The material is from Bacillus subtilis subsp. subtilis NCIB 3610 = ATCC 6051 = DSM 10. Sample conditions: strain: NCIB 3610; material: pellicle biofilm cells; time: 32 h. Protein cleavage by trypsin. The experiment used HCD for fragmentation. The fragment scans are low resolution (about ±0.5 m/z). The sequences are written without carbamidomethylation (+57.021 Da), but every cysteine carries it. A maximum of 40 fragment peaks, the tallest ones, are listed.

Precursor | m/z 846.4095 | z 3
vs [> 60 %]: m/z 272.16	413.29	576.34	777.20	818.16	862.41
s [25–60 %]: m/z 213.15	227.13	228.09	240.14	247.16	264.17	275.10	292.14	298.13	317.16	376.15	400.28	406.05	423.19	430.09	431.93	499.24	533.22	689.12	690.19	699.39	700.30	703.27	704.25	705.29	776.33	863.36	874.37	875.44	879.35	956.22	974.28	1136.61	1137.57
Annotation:
y7+: 862.41
y2+: 272.16
y6+: 699.39
b2+: 292.14
b3+: 423.19
a2+: 264.17
y3+: 400.28
y4+: 499.24
y13++: 776.33
b2-NH3+: 275.10
y6+ isotope: 700.30
Proposed peptides:
1. QYMYQNGTPYDTNVYSIVKPR [90%]
Formula: C114H169N29O35S; Calculated mass: 2536.2057 Da; Source protein: Uncharacterized N-acetyltransferase YoaA (yoaA, O34569); Location: 156-176